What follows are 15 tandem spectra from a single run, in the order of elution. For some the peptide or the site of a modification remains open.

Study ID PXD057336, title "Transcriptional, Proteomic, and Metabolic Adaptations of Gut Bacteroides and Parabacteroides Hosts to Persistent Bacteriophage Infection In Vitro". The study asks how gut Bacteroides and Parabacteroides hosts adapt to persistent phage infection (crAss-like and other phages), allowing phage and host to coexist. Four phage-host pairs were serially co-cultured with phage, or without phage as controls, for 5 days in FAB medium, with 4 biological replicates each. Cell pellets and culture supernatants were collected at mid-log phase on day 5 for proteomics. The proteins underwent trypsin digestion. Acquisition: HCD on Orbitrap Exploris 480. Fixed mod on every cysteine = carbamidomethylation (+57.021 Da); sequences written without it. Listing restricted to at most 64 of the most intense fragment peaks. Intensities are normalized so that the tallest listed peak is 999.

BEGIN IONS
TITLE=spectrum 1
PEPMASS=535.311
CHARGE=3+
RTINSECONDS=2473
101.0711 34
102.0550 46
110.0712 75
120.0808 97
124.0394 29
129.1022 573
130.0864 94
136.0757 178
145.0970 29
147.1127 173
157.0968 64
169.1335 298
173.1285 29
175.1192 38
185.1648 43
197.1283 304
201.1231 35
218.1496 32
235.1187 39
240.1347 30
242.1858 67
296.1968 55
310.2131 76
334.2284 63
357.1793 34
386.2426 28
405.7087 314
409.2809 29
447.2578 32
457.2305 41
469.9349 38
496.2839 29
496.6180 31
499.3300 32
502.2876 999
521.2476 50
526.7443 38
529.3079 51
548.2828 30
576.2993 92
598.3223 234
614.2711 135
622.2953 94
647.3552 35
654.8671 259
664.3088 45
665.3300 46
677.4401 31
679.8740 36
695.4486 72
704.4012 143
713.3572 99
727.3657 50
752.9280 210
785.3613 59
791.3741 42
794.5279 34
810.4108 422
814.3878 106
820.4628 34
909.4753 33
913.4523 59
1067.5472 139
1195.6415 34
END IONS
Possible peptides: {"VPVLKGTVPHEQTAK": "99%"}
Bond coverage: 12 of 14
Order not fixed by the main ion series: G6-T7, Q12-T13
Peaks accounted for:
y1 +K	147.11
y2 +A	218.15
y4 +QT	447.26
y5 +E	576.30
y6 +H	713.36
y6(2+)	357.18
y7 +P	810.41
y7(2+)	405.71
y8 +V	909.48
y10 +GT	1067.55
y11 +K	1195.64
y11(2+)	598.32
y12(2+) +L	654.87
y13(2+) +V	704.40
y13(3+)	469.93
y14(2+) +P	752.93
y14(3+)	502.29
b2 +VP	197.13
b3 +V	296.20
b4 +L	409.28
b7 +KGT	695.45
y1-H2O	129.10
y1-NH3	130.09
y2-NH3	201.12
b7-H2O	677.44
a2	169.13
p-H2O(3+)	529.31
internal PH	235.12
internal LK	242.19
internal PVL	310.21
internal KGTV	386.24
internal PHEQTA	664.31
immonium Q	101.07
immonium E	102.06
immonium H	110.07

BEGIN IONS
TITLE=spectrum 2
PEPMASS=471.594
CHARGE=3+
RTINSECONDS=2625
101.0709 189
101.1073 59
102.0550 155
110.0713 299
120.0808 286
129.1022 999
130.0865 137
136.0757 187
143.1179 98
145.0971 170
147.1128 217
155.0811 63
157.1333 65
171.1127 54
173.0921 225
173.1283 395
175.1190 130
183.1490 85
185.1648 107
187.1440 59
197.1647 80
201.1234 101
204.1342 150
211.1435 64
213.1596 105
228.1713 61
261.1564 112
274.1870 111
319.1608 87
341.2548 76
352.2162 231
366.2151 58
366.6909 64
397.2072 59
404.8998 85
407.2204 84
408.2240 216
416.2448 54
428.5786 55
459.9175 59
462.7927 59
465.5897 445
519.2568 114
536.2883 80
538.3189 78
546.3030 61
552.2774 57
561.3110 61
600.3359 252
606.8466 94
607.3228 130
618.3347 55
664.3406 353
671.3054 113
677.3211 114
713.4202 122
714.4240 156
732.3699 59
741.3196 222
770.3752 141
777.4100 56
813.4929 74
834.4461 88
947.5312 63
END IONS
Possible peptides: {"EAHKIGLGAQFGGK": "99%"}
Bond coverage: 12 of 13
Order not fixed by the main ion series: G6-L7
Peaks accounted for:
y1 +K	147.11
y2 +G	204.13
y3 +G	261.16
y4 +F	408.22
y5 +Q	536.29
y6 +A	607.32
y7 +G	664.34
y9 +GL	834.45
y10 +I	947.53
y11(2+) +K	538.32
y12(2+) +H	606.85
y12(3+)	404.90
y13(3+) +A	428.58
y1-H2O	129.10
y1-NH3	130.09
y5-NH3	519.26
b5-H2O	561.31
b6-H2O	618.33
b7-H2O(2+)	366.22
a1	102.06
a2	173.09
p-H2O(3+)	465.59
immonium Q	101.07
immonium K	101.11
immonium H	110.07
immonium F	120.08

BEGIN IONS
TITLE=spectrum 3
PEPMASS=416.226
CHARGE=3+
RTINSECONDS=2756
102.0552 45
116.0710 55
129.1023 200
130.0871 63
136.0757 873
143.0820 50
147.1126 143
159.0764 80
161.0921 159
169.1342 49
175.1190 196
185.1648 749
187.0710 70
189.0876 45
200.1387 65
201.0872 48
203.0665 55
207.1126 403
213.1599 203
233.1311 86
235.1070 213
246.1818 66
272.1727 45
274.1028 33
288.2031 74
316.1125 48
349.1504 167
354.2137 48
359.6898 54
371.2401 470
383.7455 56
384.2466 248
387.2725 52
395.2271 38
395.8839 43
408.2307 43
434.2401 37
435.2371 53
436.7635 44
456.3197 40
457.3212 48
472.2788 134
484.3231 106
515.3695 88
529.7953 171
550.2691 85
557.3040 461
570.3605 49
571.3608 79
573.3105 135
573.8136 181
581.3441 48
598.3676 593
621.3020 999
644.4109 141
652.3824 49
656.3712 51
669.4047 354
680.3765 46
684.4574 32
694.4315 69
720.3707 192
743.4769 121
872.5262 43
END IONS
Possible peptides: {"TSDAEVEKVLR": "90%"}
Bond coverage: 10 of 10
Order not fixed by the main ion series: none
Peaks accounted for:
y1 +R	175.12
y2 +L	288.20
y3 +V	387.27
y4 +K	515.37
y5 +E	644.41
y6 +V	743.48
y7 +E	872.53
y7(2+)	436.76
y8(2+) +A	472.28
y9(2+) +D	529.80
y10(2+) +S	573.31
b2 +TS	189.09
a2	161.09
immonium E	102.06
y10(2+) 13C	573.81
Probably co-isolated: YANIPVR (2+, m/z 416.74): b2 235.11, b3 349.15, y3 371.24, y4 484.32, y5 598.37, y6 669.40

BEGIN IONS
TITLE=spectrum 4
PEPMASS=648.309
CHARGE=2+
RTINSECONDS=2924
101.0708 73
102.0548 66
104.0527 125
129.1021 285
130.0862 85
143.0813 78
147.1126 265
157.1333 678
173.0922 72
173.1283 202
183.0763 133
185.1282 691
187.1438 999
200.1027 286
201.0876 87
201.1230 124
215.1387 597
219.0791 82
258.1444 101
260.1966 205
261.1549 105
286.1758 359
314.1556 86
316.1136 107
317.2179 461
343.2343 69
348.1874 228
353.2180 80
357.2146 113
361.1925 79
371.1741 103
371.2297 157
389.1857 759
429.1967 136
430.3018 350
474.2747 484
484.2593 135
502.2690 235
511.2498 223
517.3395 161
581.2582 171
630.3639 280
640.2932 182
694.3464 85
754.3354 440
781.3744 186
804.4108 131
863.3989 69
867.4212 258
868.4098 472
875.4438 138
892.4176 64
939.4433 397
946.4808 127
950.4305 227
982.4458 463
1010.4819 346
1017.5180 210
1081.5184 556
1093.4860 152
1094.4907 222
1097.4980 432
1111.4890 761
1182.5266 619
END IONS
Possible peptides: {"IAEDLNEYSGGK": "99%"}
Bond coverage: 10 of 11
Order not fixed by the main ion series: none
Peaks accounted for:
y1 +K	147.11
y3 +GG	261.15
y4 +S	348.19
y5 +Y	511.25
y6 +E	640.29
y7 +N	754.34
y8 +L	867.42
y9 +D	982.45
y10 +E	1111.49
y11 +A	1182.53
b2 +IA	185.13
b4 +ED	429.20
y1-H2O	129.10
y1-NH3	130.09
y10-H2O	1093.49
a2	157.13
a3	286.18
internal AED	316.11
immonium E	102.05
Probably co-isolated: TLAAASSLGM[Oxidation]TEK (2+, m/z 648.33): b2 215.14, b4 357.21, y5 581.26, y6 694.35, y7 781.37, y8 868.41, y9 939.44, y10 1010.48, y11 1081.52

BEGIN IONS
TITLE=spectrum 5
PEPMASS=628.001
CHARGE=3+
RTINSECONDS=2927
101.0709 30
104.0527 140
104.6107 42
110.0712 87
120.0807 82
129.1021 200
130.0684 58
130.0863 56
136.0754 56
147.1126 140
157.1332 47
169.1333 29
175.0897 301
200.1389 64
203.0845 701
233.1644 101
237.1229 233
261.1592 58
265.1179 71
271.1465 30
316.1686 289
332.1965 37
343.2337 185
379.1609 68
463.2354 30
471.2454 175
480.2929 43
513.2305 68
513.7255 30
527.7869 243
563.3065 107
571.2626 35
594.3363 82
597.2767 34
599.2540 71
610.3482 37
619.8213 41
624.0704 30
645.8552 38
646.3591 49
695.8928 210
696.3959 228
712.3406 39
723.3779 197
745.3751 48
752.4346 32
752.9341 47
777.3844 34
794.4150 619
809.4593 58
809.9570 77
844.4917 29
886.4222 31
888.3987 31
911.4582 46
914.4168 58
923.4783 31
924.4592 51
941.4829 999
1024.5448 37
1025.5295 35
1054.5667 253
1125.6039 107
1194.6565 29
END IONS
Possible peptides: {"AENERPTLIIGHTVM[Oxidation]GK": "90%"}
Bond coverage: 5 of 16
Order not fixed by the main ion series: A1-L8, H12-G16
Peaks accounted for:
y1 +K	147.11
y7	745.38
b8	911.46
b9 +I	1024.54
b11 +IG	1194.66
y1-H2O	129.10
y1-NH3	130.09
immonium M	104.05
immonium H	110.07

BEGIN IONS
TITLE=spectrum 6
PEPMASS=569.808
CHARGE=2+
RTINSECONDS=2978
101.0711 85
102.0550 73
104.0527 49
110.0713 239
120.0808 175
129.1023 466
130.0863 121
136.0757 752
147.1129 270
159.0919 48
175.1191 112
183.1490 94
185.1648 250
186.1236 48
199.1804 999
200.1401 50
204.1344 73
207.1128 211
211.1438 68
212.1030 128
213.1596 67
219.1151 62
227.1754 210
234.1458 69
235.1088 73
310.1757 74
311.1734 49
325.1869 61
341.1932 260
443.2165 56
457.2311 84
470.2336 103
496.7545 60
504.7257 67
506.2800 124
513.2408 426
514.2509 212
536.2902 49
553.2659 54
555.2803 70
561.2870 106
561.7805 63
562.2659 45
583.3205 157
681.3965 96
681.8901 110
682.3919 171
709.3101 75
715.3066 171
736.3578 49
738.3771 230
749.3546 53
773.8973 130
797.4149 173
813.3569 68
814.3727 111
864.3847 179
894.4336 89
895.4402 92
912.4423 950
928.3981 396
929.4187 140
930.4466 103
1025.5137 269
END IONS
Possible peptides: {"IIDDVLEHGK": "99%"}
Bond coverage: 8 of 9
Order not fixed by the main ion series: none
Peaks accounted for:
y1 +K	147.11
y2 +G	204.13
y3 +H	341.19
y4 +E	470.23
y5 +L	583.32
y6 +V	682.39
y7 +D	797.41
y8 +D	912.44
b2 +II	227.18
b4 +DD	457.23
b9(2+)	496.75
y1-H2O	129.10
y1-NH3	130.09
y2-H2O	186.12
y8-H2O	894.43
a2	199.18
internal VL-CO	185.16
internal VL	213.16
internal IDDV	443.22
immonium E	102.06
immonium H	110.07
y8-H2O 13C	895.44
Probably co-isolated: LPNVCGYTSK (2+, m/z 569.78): b2 211.14, y2 234.15, b3 325.19, y5 555.28, y6 715.31, y7 814.37

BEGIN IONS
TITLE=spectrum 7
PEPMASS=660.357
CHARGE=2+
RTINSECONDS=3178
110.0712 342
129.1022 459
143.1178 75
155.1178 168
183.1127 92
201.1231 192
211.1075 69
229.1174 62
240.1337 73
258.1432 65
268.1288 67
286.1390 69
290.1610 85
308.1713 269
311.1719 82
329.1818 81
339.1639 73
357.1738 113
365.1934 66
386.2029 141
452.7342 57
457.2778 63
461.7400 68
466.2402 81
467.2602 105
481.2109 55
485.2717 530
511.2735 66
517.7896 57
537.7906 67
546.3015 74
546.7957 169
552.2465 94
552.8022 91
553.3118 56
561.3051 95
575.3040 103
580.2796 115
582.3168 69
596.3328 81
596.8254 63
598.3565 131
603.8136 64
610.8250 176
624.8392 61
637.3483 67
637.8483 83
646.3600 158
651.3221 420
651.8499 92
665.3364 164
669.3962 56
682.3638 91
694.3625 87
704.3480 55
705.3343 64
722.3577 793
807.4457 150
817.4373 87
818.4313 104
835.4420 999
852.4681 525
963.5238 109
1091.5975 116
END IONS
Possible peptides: {"ERAKLAAQSAM[Oxidation]K": "95%"}
Bond coverage: 7 of 11
Order not fixed by the main ion series: E1-R2, Q8-S9, A10-K12
Peaks accounted for:
y3 +AM[Oxidation]K	365.19
y5 +QS	580.28
y6 +A	651.32
y7 +A	722.36
y8 +L	835.44
y9 +K	963.52
y10(2+) +A	517.79
b5	598.36
b6 +A	669.40
y1-H2O	129.10
y7-H2O	704.35
y7-NH3	705.33
y8-H2O	817.44
p-NH3(2+)	651.85

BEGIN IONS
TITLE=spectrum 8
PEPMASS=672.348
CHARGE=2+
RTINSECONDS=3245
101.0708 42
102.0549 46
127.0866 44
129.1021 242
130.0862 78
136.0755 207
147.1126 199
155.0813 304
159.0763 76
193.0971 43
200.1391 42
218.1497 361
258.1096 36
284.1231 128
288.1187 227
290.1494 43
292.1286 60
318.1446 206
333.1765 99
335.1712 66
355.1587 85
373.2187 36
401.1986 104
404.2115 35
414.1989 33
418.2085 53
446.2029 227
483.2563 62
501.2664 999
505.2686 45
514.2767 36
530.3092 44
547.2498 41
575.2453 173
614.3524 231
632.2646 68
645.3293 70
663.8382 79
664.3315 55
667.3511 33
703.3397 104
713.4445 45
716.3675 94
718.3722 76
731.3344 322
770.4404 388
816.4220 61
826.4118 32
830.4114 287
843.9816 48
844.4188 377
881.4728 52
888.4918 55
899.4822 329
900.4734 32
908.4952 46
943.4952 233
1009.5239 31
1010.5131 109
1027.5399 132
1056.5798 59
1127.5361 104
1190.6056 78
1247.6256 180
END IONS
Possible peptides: {"TGEIINADINQR": "99%"}
Bond coverage: 7 of 11
Order not fixed by the main ion series: T1-G2, I9-R12
Peaks accounted for:
y4	530.31
y5 +D	645.33
y6 +A	716.37
y7 +N	830.41
y8 +I	943.50
y9 +I	1056.58
b2 +TG	159.08
b3 +E	288.12
b4 +I	401.20
p-NH3(2+)	663.84
immonium Q	101.07
immonium E	102.05

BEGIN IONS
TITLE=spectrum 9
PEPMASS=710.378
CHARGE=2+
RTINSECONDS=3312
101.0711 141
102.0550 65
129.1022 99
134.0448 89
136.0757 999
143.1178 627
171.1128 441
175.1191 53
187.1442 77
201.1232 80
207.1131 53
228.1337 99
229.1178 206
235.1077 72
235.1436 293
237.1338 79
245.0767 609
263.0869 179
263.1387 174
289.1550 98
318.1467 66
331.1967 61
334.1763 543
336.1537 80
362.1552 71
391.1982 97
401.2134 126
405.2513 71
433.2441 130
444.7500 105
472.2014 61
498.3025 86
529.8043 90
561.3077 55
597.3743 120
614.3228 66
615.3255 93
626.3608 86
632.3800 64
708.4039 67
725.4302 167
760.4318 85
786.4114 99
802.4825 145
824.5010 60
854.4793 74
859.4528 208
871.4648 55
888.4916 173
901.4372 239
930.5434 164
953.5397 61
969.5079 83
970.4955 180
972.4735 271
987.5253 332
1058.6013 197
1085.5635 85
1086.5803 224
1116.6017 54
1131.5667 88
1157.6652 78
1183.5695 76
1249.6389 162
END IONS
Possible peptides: {"AVYVQKLQQVED": "99%"}
Bond coverage: 9 of 11
Order not fixed by the main ion series: A1-V2, K6-L7
Peaks accounted for:
y1 +D	134.04
y2 +E	263.09
y3 +V	362.16
y7	859.45
y9 +VQ	1086.58
y10 +Y	1249.64
b2 +AV	171.11
b3 +Y	334.18
b4 +V	433.24
b5 +Q	561.31
b7 +KL	802.48
b8 +Q	930.54
b9 +Q	1058.60
b9(2+)	529.80
b10 +V	1157.67
y2-H2O	245.08
y4-H2O	472.20
y8-H2O	969.51
a2	143.12
a4	405.25
internal VE-CO	201.12
internal VQ	228.13
internal VE	229.12
internal VY-CO	235.14
internal VY	263.14
internal YVQ	391.20
internal QKLQ	498.30
immonium Q	101.07
immonium E	102.06
immonium Y	136.08

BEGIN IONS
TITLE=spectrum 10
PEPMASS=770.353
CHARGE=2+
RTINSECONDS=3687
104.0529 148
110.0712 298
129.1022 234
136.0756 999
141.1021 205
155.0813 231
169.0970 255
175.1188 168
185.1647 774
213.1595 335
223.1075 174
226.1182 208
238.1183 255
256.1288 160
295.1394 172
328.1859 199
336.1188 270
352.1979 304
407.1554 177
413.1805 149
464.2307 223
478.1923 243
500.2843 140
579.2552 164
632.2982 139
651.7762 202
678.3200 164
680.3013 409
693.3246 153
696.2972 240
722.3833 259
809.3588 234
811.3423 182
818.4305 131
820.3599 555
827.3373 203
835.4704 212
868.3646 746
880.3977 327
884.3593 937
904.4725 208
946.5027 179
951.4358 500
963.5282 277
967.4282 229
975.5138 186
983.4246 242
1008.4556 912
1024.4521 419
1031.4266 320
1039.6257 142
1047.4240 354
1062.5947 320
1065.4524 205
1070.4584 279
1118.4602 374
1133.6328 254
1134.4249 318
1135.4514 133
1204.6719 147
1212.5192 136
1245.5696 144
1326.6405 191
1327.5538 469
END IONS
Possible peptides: {"VIDFDQEASMEQK": "90%"}
Bond coverage: 4 of 12
Order not fixed by the main ion series: V1-I2, D5-E7, A8-K13
Peaks accounted for:
y6	693.32
y9 +DQE	1065.45
y10 +F	1212.52
y11 +D	1327.55
b2 +VI	213.16
b3 +D	328.19
y1-H2O	129.10
a2	185.16
immonium M	104.05
Probably co-isolated: TLHPDNMAAGPASYGM[Oxidation]TDTMGR (3+, m/z 770.67): y1 175.12, b3 352.20, y4 464.23, y5 579.26, b6 678.32, y6 680.30, b7 809.36, y7 827.34, b8 880.40, y8 884.36, b9 951.44, b10 1008.46, y9 1047.42

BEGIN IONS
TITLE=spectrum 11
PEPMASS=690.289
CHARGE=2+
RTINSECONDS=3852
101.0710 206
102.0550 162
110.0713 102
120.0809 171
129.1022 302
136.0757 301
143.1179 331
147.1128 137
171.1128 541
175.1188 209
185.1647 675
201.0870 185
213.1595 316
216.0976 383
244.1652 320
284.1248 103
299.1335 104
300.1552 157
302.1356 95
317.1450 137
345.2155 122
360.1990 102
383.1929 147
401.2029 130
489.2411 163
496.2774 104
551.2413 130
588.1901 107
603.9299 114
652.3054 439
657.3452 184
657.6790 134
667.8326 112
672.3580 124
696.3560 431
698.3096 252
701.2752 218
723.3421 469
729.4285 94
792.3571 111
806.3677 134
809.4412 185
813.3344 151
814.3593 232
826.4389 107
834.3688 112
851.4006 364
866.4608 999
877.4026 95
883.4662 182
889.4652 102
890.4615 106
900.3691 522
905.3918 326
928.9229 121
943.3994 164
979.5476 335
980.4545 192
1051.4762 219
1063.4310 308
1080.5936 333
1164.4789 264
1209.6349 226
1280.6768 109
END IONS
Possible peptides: {"TNTYSDFGMMGR": "99%"}
Bond coverage: 7 of 11
Order not fixed by the main ion series: T1-N2, G8-G11
Peaks accounted for:
y1 +R	175.12
y5	551.24
y6 +F	698.31
y7 +D	813.33
y8 +S	900.37
y9 +Y	1063.43
y10 +T	1164.48
b2 +TN	216.10
b3 +T	317.15
b3-H2O	299.13
immonium F	120.08
immonium Y	136.08
Probably co-isolated: VAETLGISTYTPK (2+, m/z 690.37): y1 147.11, b2 171.11, y2 244.17, b3 300.16, y3 345.22, b4 401.20, y6 696.36, y7 809.44, y8 866.46, y9 979.55, y10 1080.59, y11 1209.63, y12 1280.68

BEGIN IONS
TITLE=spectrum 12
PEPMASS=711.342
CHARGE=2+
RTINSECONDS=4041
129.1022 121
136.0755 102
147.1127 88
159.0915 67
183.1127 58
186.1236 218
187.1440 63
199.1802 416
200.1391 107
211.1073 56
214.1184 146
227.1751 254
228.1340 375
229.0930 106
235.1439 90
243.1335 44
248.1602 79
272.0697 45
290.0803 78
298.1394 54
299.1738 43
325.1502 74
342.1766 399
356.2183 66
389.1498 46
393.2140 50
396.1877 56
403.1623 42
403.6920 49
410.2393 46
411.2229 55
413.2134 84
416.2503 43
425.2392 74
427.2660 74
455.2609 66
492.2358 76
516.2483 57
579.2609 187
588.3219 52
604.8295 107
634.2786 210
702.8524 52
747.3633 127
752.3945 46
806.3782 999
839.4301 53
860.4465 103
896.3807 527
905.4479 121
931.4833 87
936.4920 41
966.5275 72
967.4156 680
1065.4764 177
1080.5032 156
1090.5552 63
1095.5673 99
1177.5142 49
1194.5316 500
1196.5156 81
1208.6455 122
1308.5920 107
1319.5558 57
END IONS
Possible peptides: {"INNLAWMSDETK": "99%"}
Bond coverage: 8 of 11
Order not fixed by the main ion series: W6-M7, S8-E10
Peaks accounted for:
y1 +K	147.11
y2 +T	248.16
y5 +SDE	579.26
y7 +WM	896.38
y8 +A	967.42
y9 +L	1080.50
y11 +NN	1308.59
b2 +IN	228.13
b3 +N	342.18
b4 +L	455.26
y1-H2O	129.10
y10-NH3	1177.51
b2-NH3	211.11
b3-NH3	325.15
a2	200.14
a4	427.27
internal NN	229.09
internal NLA	299.17
internal NNLA	413.21
immonium W	159.09
Probably co-isolated: IIECVPNFSEGR (2+, m/z 710.85): b2 227.18, b3 356.22, b4 516.25, y7 806.38, y8 905.45, y9 1065.48

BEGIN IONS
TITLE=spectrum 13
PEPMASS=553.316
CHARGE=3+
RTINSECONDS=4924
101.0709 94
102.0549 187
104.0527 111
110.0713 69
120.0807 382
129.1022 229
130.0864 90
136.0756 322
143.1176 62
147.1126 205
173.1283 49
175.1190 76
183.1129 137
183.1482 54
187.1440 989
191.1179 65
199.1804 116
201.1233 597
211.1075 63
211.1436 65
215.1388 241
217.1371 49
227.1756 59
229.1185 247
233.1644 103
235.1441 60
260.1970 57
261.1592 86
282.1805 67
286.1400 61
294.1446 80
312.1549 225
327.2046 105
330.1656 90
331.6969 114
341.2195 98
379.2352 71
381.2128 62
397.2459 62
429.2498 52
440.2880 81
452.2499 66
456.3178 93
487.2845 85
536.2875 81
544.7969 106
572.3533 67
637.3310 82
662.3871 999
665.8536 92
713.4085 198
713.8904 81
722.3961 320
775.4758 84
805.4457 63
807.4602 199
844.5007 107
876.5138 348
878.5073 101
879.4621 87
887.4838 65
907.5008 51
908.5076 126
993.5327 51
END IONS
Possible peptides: {"TILGDLHTPVSTYLK": "90%"}
Bond coverage: 6 of 14
Order not fixed by the main ion series: T1-I2, G4-H7, P9-Y13
Peaks accounted for:
y1 +K	147.11
y2 +L	260.20
y7	807.46
y8 +T	908.51
y12(2+)	665.85
y13(2+) +L	722.40
b2 +TI	215.14
y1-H2O	129.10
y1-NH3	130.09
a2	187.14
internal LGD	286.14
immonium H	110.07
immonium Y	136.08
Probably co-isolated: EVTIPLAFSK (2+, m/z 552.82): b2 229.12, b3 330.17, y3 381.21, y4 452.25, y6 662.39, y7 775.48, y8 876.51

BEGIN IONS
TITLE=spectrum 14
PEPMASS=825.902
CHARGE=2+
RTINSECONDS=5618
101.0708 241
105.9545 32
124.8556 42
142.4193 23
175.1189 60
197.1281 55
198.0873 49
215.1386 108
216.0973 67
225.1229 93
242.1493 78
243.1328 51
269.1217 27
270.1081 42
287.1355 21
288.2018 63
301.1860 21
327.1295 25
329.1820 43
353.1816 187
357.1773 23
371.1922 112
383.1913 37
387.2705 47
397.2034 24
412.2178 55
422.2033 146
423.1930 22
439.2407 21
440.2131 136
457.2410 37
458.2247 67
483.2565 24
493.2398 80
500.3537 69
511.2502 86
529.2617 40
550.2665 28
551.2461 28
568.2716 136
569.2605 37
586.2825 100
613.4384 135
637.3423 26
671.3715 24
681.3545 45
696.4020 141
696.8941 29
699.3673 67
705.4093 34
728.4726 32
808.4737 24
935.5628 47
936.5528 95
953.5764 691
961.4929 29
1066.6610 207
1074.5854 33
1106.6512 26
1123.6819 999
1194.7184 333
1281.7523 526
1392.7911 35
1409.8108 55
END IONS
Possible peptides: {"ADENFLQEIVTTDR": "60%", "YYIAGSYRRDGSSR": "15%"}
The fragments do not clearly separate these candidates.
Peaks accounted for (top candidate):
y1 +R	175.12
y8	961.49
y9 +L	1074.59
immonium Q	101.07
Probably co-isolated: ELQSAGIQPDILVLR (2+, m/z 826.47): b2 243.13, y2 288.20, b3 371.19, y3 387.27, b4 458.22, y4 500.35, b5 529.26, b6 586.28, y5 613.44, b7 699.37, y8 953.58, y9 1066.66, y10 1123.68, y11 1194.72, y12 1281.75, y13 1409.81

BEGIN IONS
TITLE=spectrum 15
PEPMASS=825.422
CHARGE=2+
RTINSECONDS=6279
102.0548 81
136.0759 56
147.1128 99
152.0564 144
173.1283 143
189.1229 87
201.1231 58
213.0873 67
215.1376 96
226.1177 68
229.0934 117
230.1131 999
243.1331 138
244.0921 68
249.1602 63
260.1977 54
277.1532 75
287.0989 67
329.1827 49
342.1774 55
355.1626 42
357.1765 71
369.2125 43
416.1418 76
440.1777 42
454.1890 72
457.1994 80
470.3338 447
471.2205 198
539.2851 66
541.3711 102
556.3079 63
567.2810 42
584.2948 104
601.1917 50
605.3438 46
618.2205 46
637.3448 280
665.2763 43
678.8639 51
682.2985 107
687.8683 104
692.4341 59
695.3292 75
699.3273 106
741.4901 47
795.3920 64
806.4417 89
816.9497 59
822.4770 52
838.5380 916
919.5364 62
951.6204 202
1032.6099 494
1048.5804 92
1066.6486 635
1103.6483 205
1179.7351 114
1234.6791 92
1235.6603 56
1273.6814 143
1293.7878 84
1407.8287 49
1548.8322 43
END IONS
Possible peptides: {"NGDEMAPITQFVSIK": "90%"}
Bond coverage: 7 of 14
Order not fixed by the main ion series: N1-D3, P7-I8, T9-S13
Peaks accounted for:
y1 +K	147.11
y2 +I	260.20
y7	822.48
y9 +PI	1032.61
y10 +A	1103.65
y11 +M	1234.68
b3 +NGD	287.10
b4 +E	416.14
b6 +MA	618.22
b6-NH3	601.19
immonium E	102.05
Probably co-isolated: IENNIDIPSLAPLIK (2+, m/z 825.48): b2 243.13, b3 357.18, y4 470.33, b4 471.22, y5 541.37, b6 699.33, y7 741.49, y8 838.54, y9 951.62, y10 1066.65, y11 1179.74, y12 1293.79, y13 1407.83